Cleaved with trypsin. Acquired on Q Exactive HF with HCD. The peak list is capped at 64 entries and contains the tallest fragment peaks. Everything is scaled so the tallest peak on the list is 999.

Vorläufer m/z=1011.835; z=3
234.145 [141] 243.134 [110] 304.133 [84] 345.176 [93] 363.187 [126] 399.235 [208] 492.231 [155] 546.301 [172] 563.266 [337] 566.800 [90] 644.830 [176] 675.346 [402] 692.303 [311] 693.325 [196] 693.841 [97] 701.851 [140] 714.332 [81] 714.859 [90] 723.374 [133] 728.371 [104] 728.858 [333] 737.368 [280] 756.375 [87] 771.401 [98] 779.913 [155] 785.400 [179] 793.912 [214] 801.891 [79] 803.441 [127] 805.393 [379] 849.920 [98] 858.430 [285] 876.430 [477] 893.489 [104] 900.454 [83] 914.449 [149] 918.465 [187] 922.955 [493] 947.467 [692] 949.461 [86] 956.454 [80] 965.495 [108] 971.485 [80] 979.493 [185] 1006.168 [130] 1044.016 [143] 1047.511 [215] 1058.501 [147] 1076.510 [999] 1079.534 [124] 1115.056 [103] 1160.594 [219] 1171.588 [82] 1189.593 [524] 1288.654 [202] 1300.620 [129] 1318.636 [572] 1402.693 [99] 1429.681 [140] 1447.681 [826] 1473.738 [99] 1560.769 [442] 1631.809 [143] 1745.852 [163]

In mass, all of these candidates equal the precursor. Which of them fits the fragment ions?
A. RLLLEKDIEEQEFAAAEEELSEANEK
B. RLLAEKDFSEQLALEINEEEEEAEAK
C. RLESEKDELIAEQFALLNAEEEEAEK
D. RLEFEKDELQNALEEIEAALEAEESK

D, sequence RLEFEKDELQNALEEIEAALEAEESK.

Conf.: firm, 99%
Annotated peaks: {"234.145": "y2", "243.134": "int. LE", "345.176": "y3-H2O", "363.187": "y3", "399.235": "b3", "492.231": "y4", "546.301": "b4", "563.266": "y5", "644.830": "b10++", "675.346": "b5", "692.303": "y6", "701.851": "b11++", "728.371": "b12-H2O++", "728.858": "b12-NH3++", "737.368": "b12++", "785.400": "b13-NH3++", "793.912": "b13++", "803.441": "b6", "805.393": "y7", "849.920": "b14-NH3++", "858.430": "b14++", "876.430": "y8", "900.454": "b7-H2O", "914.449": "b15-NH3++", "918.465": "b7", "922.955": "b15++", "947.467": "y9", "979.493": "b16++", "1044.016": "b17++", "1047.511": "b8", "1076.510": "y10", "1079.534": "b18++", "1115.056": "b19++", "1160.594": "b9", "1171.588": "b20++", "1189.593": "y11", "1288.654": "b10", "1300.620": "y12-H2O", "1318.636": "y12", "1402.693": "b11", "1447.681": "y13", "1473.738": "b12", "1560.769": "y14", "1631.809": "y15", "1745.852": "y16"}